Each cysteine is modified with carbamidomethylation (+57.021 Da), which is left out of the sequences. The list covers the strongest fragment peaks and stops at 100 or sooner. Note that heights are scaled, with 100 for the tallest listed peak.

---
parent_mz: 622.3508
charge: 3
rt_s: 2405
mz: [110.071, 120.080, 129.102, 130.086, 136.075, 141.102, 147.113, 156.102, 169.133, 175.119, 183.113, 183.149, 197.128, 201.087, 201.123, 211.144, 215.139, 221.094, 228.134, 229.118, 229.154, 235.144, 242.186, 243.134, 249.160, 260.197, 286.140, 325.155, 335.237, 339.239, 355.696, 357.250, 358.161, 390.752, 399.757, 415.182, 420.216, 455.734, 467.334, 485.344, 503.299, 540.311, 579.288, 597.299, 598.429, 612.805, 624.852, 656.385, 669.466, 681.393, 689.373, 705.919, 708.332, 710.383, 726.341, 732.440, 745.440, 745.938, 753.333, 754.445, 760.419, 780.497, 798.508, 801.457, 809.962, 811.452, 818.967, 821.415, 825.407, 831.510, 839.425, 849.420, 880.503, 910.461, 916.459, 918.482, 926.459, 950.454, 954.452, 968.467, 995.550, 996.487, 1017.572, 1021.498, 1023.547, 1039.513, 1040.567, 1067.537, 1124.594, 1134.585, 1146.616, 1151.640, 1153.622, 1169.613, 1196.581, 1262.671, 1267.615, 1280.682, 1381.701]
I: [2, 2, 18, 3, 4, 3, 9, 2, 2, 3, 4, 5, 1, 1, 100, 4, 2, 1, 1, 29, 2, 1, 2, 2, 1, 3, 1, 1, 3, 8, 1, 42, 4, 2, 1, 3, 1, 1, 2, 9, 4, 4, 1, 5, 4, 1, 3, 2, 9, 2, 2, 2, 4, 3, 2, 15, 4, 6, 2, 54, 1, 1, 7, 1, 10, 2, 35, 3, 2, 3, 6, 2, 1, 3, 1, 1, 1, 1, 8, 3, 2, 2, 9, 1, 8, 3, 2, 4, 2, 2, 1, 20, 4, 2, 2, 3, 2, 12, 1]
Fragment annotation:
129.102,y1-H2O
130.086,y1-NH3
147.113,y1
169.133,internal PV-CO
183.149,internal PL-CO
197.128,internal PV
201.087,internal EA
201.123,a2
211.144,internal PL
215.139,internal IE-CO
229.118,b2
242.186,y2-H2O
243.134,internal IE
260.197,y2
335.237,y6^2
339.239,y3-H2O
355.696,b6^2
357.250,y3
358.161,b3
390.752,y7-H2O^2
399.757,y7^2
467.334,y4-H2O
485.344,y4
503.299,y13^3
597.299,internal PVRDE
598.429,y5
656.385,y11^2
669.466,y6
705.919,y12^2
710.383,b6
745.440,y13-H2O^2
745.938,y13-NH3^2
754.445,y13^2
780.497,y7-H2O
798.508,y7
809.962,y14-H2O^2
818.967,y14^2
825.407,b7
926.459,a8
954.452,b8
1067.537,b9
1196.581,b10
1267.615,b11
Best hit: DIEPVRDELEAIKPLK
Assignment confidence: almost certain, 99%
Formula: C83H141N21O27 | Calculated monoisotopic mass: 1864.0306 Da | Precursor mass error: -0.0 ppm | Intensity explained: 70% | Bond coverage: 14 of 15 | Neutral mass: 1864.031 Da
Probable co-eluting peptide: VEGEVPVFITR, charge 2, m/z 623.35; its peaks: y1 175.119, b3 286.140, b4 415.182, y6 732.440, y7 831.510, y9 1017.572, y10 1146.616

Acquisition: Organism: Prevotella intermedia ATCC 25611 = DSM 20706. The study characterises C-terminal glycosylation and signal cleavage of type IX secretion system cargo proteins in Prevotella intermedia, which carry short or long C-terminal signal domains. Membrane and outer membrane vesicle fractions were partially deglycosylated, separated by SDS-PAGE into gel segments and analysed by LC-MS/MS; culture fluid proteins below 10 kDa were analysed to locate cleavage sites. Experimental condition: strain: ATCC 25611; medium: brain-heart infusion and tryptic soy broth with hemin, vitamin K and cysteine; time: 24 h growth. Proteolytic enzyme: trypsin. Acquisition was done on Orbitrap Fusion Lumos.